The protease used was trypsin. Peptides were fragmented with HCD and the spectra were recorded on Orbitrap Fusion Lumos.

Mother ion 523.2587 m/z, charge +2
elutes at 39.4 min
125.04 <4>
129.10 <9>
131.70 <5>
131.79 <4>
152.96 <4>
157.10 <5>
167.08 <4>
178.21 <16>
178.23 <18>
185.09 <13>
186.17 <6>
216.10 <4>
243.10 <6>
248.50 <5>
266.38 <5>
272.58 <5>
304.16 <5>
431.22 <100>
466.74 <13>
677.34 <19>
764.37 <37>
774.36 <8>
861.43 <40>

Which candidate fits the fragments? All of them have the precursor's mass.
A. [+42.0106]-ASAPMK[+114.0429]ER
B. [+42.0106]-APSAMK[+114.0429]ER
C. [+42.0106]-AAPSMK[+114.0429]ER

Answer: C
Matched b and y ion counts: 3 for A, 3 for B and 7 for C.

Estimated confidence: very high
Interpreted peaks: a2 157.10, b2-H2O 167.08, b2 185.09, y2 304.16, y6(2+) 431.22, y7(2+) 466.74, y4 677.34, y5 764.37, y6 861.43